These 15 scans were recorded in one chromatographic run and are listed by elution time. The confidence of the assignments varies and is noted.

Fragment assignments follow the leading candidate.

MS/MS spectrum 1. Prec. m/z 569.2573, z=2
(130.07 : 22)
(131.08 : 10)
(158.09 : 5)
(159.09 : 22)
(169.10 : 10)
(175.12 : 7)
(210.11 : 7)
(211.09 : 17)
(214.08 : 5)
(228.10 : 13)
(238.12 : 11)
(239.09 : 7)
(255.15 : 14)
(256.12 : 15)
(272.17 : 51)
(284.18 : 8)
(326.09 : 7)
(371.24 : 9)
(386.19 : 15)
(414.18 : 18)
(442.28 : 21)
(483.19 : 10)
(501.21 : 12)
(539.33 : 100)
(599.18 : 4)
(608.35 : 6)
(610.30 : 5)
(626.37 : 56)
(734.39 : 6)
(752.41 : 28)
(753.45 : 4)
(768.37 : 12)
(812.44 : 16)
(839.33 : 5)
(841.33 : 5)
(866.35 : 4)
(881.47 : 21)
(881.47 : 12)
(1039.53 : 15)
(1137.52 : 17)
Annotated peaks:
m/z 175.12: y1 +R
m/z 272.17: y2 +P
m/z 371.24: y3 +V
m/z 442.28: y4 +A
m/z 539.33: y5 +P
m/z 626.37: y6 +S
m/z 812.44: y7 +W
m/z 599.18: b5
m/z 866.35: b8 +PAV
m/z 158.09: y1-17
m/z 255.15: y2-17
m/z 608.35: y6-18
m/z 881.47: y8-98
m/z 414.18: b4-98
m/z 501.21: b5-98
m/z 768.37: b8-98
m/z 131.08: a2
m/z 169.10: PA internal
Possible identities:
#1 SAS(ph)WSPAVPR (0.90)
#2 S(ph)ASWSPAVPR (0.10)
Positional isomers that this scan does not fully resolve.
Neutral mass: 1136.500 Da

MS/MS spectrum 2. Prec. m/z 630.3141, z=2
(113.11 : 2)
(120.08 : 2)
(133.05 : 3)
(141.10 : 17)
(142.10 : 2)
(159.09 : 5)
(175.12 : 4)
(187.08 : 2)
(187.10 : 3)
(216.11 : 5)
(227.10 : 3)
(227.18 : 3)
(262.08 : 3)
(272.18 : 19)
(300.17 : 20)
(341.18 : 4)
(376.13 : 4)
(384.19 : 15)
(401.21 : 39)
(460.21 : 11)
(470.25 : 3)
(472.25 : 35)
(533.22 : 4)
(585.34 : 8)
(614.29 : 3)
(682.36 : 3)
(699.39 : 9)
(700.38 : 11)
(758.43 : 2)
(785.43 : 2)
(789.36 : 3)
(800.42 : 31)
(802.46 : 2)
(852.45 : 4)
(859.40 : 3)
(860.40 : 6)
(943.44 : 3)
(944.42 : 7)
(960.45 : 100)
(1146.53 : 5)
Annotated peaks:
m/z 175.12: y1 +R
m/z 401.21: y3 +PE
m/z 472.25: y4 +A
m/z 585.34: y5 +L
m/z 699.39: y6 +N
m/z 800.42: y7 +T
m/z 960.45: y8 +C(cam)
m/z 1146.53: y9 +W
m/z 300.17: b2 +IW
m/z 460.21: b3 +C(cam)
m/z 859.40: b7
m/z 384.19: y3-17
m/z 682.36: y6-17
m/z 341.18: y6-18^2
m/z 943.44: y8-17
m/z 272.18: a2
m/z 262.08: C(cam)T internal
m/z 376.13: C(cam)TN internal
m/z 159.09: imm. W
Possible identities:
#1 IWC(cam)TNLAPER (0.99)
Neutral mass: 1258.614 Da

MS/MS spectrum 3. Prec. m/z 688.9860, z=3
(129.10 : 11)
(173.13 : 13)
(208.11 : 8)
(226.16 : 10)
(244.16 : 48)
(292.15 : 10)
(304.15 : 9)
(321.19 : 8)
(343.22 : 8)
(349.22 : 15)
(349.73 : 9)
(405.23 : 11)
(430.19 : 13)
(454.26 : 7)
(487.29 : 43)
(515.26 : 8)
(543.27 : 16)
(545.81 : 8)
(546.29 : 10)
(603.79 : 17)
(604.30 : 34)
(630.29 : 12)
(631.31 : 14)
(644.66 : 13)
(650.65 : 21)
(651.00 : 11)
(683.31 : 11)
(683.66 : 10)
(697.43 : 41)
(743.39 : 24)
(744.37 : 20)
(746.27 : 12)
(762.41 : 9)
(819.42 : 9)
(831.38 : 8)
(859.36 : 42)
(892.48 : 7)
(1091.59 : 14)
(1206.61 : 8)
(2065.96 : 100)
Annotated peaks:
m/z 244.16: y2 +PK
m/z 487.29: y5 +GSV
m/z 697.43: y7 +PI
m/z 349.22: y7^2
m/z 603.79: y12^2
m/z 859.36: b8
m/z 430.19: b8^2
m/z 173.13: a2
m/z 683.31: parent-17^3
Possible identities:
#1 LSSS(ph)PHGIPTGSS(ph)PIGSVPK (0.25)
#2 LSSS(ph)PHGIPTGS(ph)SPIGSVPK (0.10)
#3 LS(ph)SSPHGIPTGSS(ph)PIGSVPK (0.10)
#4 LSS(ph)SPHGIPTGSS(ph)PIGSVPK (0.05)
Positional isomers that this scan does not fully resolve.
Neutral mass: 2063.936 Da

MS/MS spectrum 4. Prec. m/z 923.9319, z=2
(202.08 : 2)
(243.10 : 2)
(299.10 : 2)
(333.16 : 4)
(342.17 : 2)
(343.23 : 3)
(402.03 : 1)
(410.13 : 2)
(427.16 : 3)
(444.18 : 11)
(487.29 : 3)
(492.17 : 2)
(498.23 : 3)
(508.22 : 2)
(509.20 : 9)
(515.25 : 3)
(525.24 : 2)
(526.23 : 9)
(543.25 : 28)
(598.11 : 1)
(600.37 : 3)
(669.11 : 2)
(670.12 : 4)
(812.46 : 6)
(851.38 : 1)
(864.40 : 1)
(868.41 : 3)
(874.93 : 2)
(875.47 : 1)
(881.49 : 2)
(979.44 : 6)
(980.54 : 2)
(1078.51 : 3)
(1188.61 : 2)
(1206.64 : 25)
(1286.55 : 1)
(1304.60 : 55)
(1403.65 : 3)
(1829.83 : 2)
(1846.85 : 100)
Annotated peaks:
m/z 343.23: y3 +PVK
m/z 487.29: y5 +GS
m/z 600.37: y6 +L
m/z 812.46: y8 +PD
m/z 979.44: y9 +S(ph)
m/z 1078.51: y10 +V
m/z 1304.60: y12 +PE
m/z 202.08: b2 +SN
m/z 444.18: b4 +NQ
m/z 543.25: b5 +V
m/z 868.41: b8 +PEV
m/z 881.49: y9-98
m/z 980.54: y10-98
m/z 1206.64: y12-98
m/z 299.10: b3-17
m/z 427.16: b4-17
m/z 525.24: b5-18
m/z 526.23: b5-17
m/z 851.38: b8-17
m/z 515.25: a5
m/z 874.93: parent-98^2
m/z 1846.85: parent
m/z 342.17: NQV internal
Possible identities:
#1 SNNQVPEVS(ph)PDLGSPVK (0.99)
Neutral mass: 1845.849 Da

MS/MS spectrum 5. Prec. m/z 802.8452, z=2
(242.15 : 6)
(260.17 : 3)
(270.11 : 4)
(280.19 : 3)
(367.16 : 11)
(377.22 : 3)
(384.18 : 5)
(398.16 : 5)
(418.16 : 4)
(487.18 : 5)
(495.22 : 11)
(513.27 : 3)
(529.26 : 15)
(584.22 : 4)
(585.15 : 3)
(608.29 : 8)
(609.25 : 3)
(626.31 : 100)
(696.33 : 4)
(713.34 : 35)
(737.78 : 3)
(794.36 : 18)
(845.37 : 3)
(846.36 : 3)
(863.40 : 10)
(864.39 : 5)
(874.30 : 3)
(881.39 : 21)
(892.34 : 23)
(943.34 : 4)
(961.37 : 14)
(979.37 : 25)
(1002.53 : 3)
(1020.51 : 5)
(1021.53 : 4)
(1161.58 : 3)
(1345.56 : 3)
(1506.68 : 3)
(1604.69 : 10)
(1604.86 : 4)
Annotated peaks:
m/z 529.26: y5
m/z 626.31: y6 +P
m/z 713.34: y7 +S
m/z 418.16: b5
m/z 585.15: b6 +S(ph)
m/z 892.34: b9 +PPI
m/z 979.37: b10 +S
m/z 608.29: y6-18
m/z 696.33: y7-17
m/z 1002.53: y10-18
m/z 487.18: b6-98
m/z 584.22: b7-98
m/z 794.36: b9-98
m/z 881.39: b10-98
m/z 961.37: b10-18
m/z 270.11: PGD internal
m/z 367.16: PPGD internal
m/z 398.16: PGDQ internal
m/z 495.22: PPGDQ internal
Possible identities:
#1 TGSGDS(ph)PPISPPGDQI (0.90)
Neutral mass: 1603.676 Da

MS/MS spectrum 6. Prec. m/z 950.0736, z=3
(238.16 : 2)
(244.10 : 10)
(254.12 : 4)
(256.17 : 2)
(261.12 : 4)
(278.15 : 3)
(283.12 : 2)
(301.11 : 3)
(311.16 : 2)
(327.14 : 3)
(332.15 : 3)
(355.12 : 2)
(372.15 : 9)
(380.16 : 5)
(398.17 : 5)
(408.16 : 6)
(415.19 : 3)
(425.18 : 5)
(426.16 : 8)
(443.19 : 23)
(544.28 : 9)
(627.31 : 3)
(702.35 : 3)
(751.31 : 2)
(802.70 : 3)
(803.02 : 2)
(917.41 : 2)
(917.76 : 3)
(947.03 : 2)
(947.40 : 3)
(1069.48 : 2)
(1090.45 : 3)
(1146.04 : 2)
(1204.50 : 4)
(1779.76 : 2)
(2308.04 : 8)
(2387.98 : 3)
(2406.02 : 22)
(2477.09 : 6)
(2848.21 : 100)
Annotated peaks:
m/z 544.28: y6
m/z 751.31: y14^2
m/z 1779.76: y16 +YD
m/z 1090.45: y20^2
m/z 2406.02: y22 +PE
m/z 2477.09: y23 +A
m/z 244.10: b3 +AGD
m/z 372.15: b4 +Q
m/z 443.19: b5 +A
m/z 1069.48: b11
m/z 2308.04: y22-98
m/z 2387.98: y22-18
m/z 355.12: b4-17
m/z 425.18: b5-18
m/z 426.16: b5-17
m/z 917.41: parent-98^3
m/z 2848.21: parent
m/z 301.11: GDQ internal
Possible identities:
#1 AGDQAPESELAYDFGDESVRS(ph)PGSAGR (0.60)
#2 AGDQAPESELAY(ph)DFGDESVRSPGSAGR (0.15)
#3 AGDQAPESELAYDFGDES(ph)VRSPGSAGR (0.10)
Positional isomers that this scan does not fully resolve.
Neutral mass: 2847.199 Da

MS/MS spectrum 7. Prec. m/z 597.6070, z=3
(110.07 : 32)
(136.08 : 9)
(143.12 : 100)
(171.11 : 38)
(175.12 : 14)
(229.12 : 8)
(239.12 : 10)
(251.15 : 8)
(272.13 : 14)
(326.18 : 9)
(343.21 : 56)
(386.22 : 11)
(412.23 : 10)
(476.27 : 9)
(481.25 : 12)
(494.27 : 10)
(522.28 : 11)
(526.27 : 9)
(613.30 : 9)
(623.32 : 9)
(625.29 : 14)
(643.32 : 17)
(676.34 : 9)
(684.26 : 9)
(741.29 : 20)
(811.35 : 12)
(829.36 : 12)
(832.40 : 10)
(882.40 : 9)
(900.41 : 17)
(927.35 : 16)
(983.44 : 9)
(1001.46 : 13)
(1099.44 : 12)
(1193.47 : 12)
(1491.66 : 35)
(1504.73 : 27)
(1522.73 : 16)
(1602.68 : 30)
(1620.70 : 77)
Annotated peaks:
m/z 175.12: y1 +R
m/z 343.21: y3 +PA
m/z 684.26: y6 +SSS(ph)
m/z 741.29: y7 +G
m/z 927.35: y9 +GE
m/z 1099.44: y11 +TA
m/z 1491.66: y15
m/z 1620.70: y16 +E
m/z 171.11: b2 +AV
m/z 326.18: y3-17
m/z 412.23: y4-98
m/z 643.32: y7-98
m/z 900.41: y10-98
m/z 1001.46: y11-98
m/z 1522.73: y16-98
m/z 1602.68: y16-18
m/z 143.12: a2
m/z 251.15: LH internal
m/z 110.07: imm. H
Possible identities:
#1 AVEAALHTAGEGSSS(ph)PAR (0.90)
#2 AVEAALHTAGEGSS(ph)SPAR (0.05)
Positional isomers that this scan does not fully resolve.
Neutral mass: 1789.799 Da

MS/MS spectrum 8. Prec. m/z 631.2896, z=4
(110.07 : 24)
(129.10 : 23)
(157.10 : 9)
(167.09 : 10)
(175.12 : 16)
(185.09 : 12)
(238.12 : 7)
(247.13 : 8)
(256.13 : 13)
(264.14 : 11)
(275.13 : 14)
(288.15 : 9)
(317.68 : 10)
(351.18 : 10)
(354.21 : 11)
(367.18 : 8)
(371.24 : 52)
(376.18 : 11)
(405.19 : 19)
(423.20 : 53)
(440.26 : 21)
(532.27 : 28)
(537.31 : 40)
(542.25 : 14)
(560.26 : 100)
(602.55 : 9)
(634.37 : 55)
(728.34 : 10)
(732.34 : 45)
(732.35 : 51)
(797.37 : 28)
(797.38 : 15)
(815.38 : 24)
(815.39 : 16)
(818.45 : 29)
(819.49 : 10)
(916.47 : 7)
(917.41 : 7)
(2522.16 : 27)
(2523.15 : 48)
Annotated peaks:
m/z 175.12: y1 +R
m/z 371.24: y3 +PV
m/z 732.34: y6 +PPS(ph)
m/z 185.09: b2 +(ac)-AA
m/z 423.20: b4 +TH
m/z 560.26: b5 +H
m/z 728.34: b7 +PA
m/z 815.38: b8 +S
m/z 354.21: y3-17
m/z 440.26: y4-98
m/z 537.31: y5-98
m/z 634.37: y6-98
m/z 317.68: y6-98^2
m/z 818.45: y8-98
m/z 405.19: b4-18
m/z 542.25: b5-18
m/z 797.37: b8-18
m/z 157.10: a2
m/z 256.13: PAS internal
m/z 110.07: imm. H
Possible identities:
#1 (ac)-AATHHPASPTGGKPSS(ph)PSPPS(ph)PVR (0.55)
#2 (ac)-AATHHPASPTGGKPS(ph)SPSPPS(ph)PVR (0.20)
#3 (ac)-AATHHPAS(ph)PTGGKPSSPSPPS(ph)PVR (0.05)
Positional isomers that this scan does not fully resolve.
Neutral mass: 2521.129 Da

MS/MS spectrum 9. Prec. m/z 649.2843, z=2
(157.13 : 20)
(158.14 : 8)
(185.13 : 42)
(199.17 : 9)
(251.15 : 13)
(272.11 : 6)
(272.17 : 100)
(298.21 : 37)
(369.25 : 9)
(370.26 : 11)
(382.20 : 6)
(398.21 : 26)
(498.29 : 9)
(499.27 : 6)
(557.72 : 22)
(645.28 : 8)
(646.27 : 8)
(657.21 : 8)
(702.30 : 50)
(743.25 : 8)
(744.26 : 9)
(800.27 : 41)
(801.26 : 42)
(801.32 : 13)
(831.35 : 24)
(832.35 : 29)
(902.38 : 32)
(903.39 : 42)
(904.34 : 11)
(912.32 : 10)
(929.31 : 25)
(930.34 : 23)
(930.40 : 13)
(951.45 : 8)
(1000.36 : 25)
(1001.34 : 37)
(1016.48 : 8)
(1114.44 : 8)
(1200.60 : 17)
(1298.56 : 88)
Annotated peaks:
m/z 272.17: y2 +PR
m/z 743.25: y6
m/z 800.27: y7 +G
m/z 929.31: y8 +E
m/z 1000.36: y9 +A
m/z 298.21: b3 +ALI
m/z 369.25: b4 +A
m/z 498.29: b5 +E
m/z 398.21: y4-98
m/z 645.28: y6-98
m/z 702.30: y7-98
m/z 831.35: y8-98
m/z 902.38: y9-98
Possible identities:
#1 ALIAEGSC(cam)GS(ph)PR (0.98)
Neutral mass: 1296.554 Da

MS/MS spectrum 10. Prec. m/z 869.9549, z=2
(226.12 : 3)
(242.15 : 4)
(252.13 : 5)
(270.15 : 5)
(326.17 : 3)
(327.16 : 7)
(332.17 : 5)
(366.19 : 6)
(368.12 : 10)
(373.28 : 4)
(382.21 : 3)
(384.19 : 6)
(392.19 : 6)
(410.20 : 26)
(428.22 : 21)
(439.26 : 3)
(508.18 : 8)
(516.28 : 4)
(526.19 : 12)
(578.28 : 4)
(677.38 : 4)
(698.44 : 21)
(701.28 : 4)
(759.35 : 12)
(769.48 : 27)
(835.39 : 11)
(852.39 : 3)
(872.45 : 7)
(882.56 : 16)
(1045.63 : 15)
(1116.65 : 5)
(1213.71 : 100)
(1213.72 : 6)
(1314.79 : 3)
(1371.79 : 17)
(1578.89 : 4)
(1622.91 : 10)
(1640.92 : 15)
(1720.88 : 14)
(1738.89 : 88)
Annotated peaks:
m/z 373.28: y3 +LLK
m/z 698.44: y6 +PEV
m/z 769.48: y7 +A
m/z 882.56: y8 +I
m/z 1045.63: y9 +Y
m/z 1116.65: y10 +A
m/z 1213.72: y11 +P
m/z 1314.79: y12 +T
m/z 1371.79: y13 +G
m/z 368.12: b3 +S(ph)TV
m/z 526.19: b5 +GT
m/z 677.38: y13-18^2
m/z 270.15: b3-98
m/z 327.16: b4-98
m/z 428.22: b5-98
m/z 508.18: b5-18
m/z 872.45: b9-98
m/z 1738.89: parent
m/z 326.17: PEV internal
m/z 516.28: PAYIA internal
Possible identities:
#1 S(ph)TVGTPAYIAPEVLLK (0.70)
#2 S(ph)TVGTPAYIAPEVLIK (0.20)
#3 ST(ph)VGTPAYIAPEVLLK (0.10)
Neutral mass: 1737.895 Da

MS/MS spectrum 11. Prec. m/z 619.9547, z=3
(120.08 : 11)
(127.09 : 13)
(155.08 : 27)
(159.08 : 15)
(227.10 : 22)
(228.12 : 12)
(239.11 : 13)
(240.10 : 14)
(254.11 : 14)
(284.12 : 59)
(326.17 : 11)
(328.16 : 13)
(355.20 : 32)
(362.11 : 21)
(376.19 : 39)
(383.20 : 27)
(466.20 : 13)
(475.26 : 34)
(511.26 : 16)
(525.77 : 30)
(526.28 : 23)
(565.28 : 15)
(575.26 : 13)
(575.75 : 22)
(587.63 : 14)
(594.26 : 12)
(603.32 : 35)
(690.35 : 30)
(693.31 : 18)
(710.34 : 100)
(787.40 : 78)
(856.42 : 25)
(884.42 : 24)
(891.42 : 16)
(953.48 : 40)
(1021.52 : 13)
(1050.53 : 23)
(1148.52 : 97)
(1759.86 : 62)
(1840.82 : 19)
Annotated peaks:
m/z 376.19: y3 +SNR
m/z 475.26: y4 +V
m/z 603.32: y5 +Q
m/z 690.35: y6 +S
m/z 787.40: y7 +P
m/z 1148.52: y10 +PPS(ph)
m/z 155.08: b2 +GP
m/z 284.12: b3 +E
m/z 383.20: b4 +V
m/z 511.26: b5 +Q
m/z 710.34: b7 +QA
m/z 856.42: y8-98
m/z 953.48: y9-98
m/z 1050.53: y10-98
m/z 525.77: y10-98^2
m/z 693.31: b7-17
m/z 127.09: a2
m/z 355.20: a4
m/z 326.17: PEV internal
m/z 328.16: QQA internal
Possible identities:
#1 GPEVQQAPPS(ph)PSQVSNR (0.99)
Neutral mass: 1856.842 Da

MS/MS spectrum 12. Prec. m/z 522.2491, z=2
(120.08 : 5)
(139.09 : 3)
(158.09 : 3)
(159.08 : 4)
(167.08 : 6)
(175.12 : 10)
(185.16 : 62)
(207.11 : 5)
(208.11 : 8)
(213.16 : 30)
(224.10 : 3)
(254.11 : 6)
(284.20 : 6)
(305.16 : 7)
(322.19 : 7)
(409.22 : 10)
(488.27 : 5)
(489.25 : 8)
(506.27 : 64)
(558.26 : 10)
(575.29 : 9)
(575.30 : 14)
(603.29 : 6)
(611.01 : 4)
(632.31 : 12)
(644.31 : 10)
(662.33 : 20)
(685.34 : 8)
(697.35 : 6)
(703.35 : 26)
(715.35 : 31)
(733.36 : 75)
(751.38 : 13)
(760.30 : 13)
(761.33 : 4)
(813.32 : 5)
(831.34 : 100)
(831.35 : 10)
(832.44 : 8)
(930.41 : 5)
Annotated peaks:
m/z 175.12: y1 +R
m/z 322.19: y2 +F
m/z 409.22: y3 +S
m/z 506.27: y4 +P
m/z 760.30: y6 +SS(ph)
m/z 831.34: y7 +A
m/z 930.41: y8 +V
m/z 213.16: b2 +LV
m/z 284.20: b3 +A
m/z 158.09: y1-17
m/z 305.16: y2-17
m/z 489.25: y4-17
m/z 575.29: y5-98
m/z 662.33: y6-98
m/z 733.36: y7-98
m/z 832.44: y8-98
m/z 185.16: a2
m/z 120.08: imm. F
Possible identities:
#1 LVASS(ph)PSFR (0.90)
#2 LVAS(ph)SPSFR (0.05)
Positional isomers that this scan does not fully resolve.
Neutral mass: 1042.484 Da

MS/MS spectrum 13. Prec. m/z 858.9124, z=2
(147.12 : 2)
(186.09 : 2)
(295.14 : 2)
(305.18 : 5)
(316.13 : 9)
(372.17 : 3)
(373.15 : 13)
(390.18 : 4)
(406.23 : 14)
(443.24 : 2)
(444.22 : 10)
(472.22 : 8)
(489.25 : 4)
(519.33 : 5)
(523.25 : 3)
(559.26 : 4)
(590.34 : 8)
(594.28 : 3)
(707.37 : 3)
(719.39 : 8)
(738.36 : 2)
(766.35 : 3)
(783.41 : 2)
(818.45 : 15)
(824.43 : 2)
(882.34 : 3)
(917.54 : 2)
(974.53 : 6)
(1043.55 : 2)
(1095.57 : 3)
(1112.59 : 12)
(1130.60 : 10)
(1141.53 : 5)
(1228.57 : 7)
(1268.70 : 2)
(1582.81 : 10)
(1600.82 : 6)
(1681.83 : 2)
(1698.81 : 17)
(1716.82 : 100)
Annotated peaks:
m/z 305.18: y3 +SAK
m/z 406.23: y4 +T
m/z 590.34: y6 +AI
m/z 719.39: y7 +E
m/z 818.45: y8 +V
m/z 917.54: y9 +V
m/z 974.53: y10 +G
m/z 1141.53: y11 +S(ph)
m/z 1228.57: y12 +S
m/z 766.35: y15^2 +FGV
m/z 186.09: b2 +QG
m/z 390.18: b4 +FG
m/z 489.25: b5 +V
m/z 1043.55: y11-98
m/z 1130.60: y12-98
m/z 316.13: b3-17
m/z 372.17: b4-18
m/z 373.15: b4-17
m/z 472.22: b5-17
m/z 559.26: b6-17
m/z 882.34: b9-17
Possible identities:
#1 QGFGVSS(ph)GVVEAITSAK (0.95)
Neutral mass: 1715.810 Da

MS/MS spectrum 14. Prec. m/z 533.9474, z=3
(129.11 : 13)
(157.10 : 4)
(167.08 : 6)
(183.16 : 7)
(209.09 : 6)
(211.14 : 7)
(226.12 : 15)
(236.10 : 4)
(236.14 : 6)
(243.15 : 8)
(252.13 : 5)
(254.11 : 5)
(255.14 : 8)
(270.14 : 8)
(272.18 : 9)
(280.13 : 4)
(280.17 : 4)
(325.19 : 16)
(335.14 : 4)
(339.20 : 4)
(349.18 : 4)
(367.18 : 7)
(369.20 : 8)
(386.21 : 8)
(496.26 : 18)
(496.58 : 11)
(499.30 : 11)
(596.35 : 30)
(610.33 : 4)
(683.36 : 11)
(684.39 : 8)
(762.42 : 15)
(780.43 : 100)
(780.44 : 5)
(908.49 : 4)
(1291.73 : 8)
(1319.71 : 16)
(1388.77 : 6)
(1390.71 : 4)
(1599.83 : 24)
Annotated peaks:
m/z 386.21: y3 +NPR
m/z 499.30: y4 +I
m/z 596.35: y5 +P
m/z 780.44: y7 +PS
m/z 211.14: b2 +IP
m/z 255.14: y2-17
m/z 762.42: y7-18
m/z 1291.73: y12-98
m/z 1388.77: y13-98
m/z 280.17: b3-98
m/z 1599.83: parent
Possible identities:
#1 IPS(ph)SINKPSPINPR (0.40)
#2 IPSSINKPS(ph)PINPR (0.30)
#3 IPSS(ph)INKPSPINPR (0.30)
Positional isomers that this scan does not fully resolve.
Neutral mass: 1598.820 Da

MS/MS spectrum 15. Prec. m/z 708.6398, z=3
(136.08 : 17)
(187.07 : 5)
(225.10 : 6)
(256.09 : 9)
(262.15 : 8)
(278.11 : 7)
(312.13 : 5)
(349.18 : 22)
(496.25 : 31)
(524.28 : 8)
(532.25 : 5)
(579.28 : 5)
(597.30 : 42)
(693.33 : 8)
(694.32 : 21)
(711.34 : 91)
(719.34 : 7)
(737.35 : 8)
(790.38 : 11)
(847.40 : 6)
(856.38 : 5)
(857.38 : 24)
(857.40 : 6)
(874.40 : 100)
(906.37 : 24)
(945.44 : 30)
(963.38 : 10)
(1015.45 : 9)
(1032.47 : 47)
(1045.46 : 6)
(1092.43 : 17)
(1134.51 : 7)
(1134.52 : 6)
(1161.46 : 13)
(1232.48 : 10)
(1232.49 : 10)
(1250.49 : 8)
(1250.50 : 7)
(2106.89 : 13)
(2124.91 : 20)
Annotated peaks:
m/z 262.15: y2 +SR
m/z 349.18: y3 +S
m/z 496.25: y4 +F
m/z 597.30: y5 +T
m/z 711.34: y6 +N
m/z 874.40: y7 +Y
m/z 945.44: y8 +A
m/z 1032.47: y9 +S
m/z 524.28: b5
m/z 906.37: b9
m/z 963.38: b10 +G
m/z 1092.43: b11 +E
m/z 1250.50: b13 +SA
m/z 693.33: y6-18
m/z 694.32: y6-17
m/z 856.38: y7-18
m/z 857.38: y7-17
m/z 1015.45: y9-17
m/z 737.35: b8-98
m/z 1161.46: b12-18
m/z 1232.49: b13-18
m/z 187.07: GE internal
m/z 278.11: YN internal
m/z 312.13: SHS internal
m/z 136.08: imm. Y
Possible identities:
#1 VISHSS(ph)SGAGESAYNTFSSR (0.50)
#2 VISHSSS(ph)GAGESAYNTFSSR (0.40)
Positional isomers that this scan does not fully resolve.
Neutral mass: 2122.898 Da

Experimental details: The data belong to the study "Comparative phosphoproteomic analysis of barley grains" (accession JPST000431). The study asks how abscisic acid signalling through protein phosphorylation changes during after-ripening, when barley seed dormancy is lost. Phosphoproteomes of embryos from barley grains were compared. Experimental condition: organism: Hordeum vulgare; material: seed embryo; extract: phosphopeptide enrichment (HAMMOC). Proteolysis was carried out with trypsin. Acquisition instrument: TripleTOF 5600.